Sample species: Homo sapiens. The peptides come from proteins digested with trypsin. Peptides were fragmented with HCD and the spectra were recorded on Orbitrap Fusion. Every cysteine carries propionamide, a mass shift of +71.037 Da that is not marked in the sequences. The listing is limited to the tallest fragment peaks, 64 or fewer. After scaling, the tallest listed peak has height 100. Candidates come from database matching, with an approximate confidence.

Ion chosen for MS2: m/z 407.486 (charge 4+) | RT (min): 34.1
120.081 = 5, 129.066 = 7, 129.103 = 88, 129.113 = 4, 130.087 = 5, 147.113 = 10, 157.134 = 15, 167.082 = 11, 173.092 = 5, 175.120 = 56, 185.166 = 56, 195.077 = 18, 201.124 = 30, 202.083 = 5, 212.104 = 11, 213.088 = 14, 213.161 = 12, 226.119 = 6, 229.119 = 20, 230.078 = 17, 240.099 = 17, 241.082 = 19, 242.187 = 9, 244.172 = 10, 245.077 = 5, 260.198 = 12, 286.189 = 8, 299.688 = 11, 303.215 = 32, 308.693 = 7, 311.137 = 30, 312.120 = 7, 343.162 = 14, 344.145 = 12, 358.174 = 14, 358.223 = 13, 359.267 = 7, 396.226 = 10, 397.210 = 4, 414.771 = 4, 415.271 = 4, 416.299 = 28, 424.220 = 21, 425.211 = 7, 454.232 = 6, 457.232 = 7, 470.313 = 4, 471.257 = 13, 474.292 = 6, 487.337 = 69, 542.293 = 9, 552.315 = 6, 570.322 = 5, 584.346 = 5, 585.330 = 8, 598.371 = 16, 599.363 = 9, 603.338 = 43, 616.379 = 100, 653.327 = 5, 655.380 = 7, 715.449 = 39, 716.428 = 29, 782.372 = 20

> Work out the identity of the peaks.
175.120 -> y1 +R | 303.215 -> y2 +K | 416.299 -> y3 +L | 487.337 -> y4 +A | 244.172 -> y4(2+) | 616.379 -> y5 +E | 308.693 -> y5(2+) | 715.449 -> y6 +V | 414.771 -> y7(2+) +L | 570.322 -> b5 | 286.189 -> y2-17 | 470.313 -> y4-17 | 598.371 -> y5-18 | 299.688 -> y5-18(2+) | 584.346 -> y10-18(2+) | 240.099 -> b2-18 | 241.082 -> b2-17 | 311.137 -> b3-18 | 312.120 -> b3-17 | 424.220 -> b4-18 | 552.315 -> b5-18 | 782.372 -> b7-17 | 185.166 -> int(LV-28) | 201.124 -> int(DL-28) | 202.083 -> int(ND-28) | 213.161 -> int(LV) | 229.119 -> int(DL) | 230.078 -> int(ND) | 242.187 -> int(LK) | 343.162 -> int(NDL) | 358.174 -> int(KND) | 457.232 -> int(DLVE) | 471.257 -> int(LKND) | 129.113 -> Imm-R | 415.271 -> y7(2+) 13C

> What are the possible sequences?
{"QEALKNDLVEALKR": "99%"}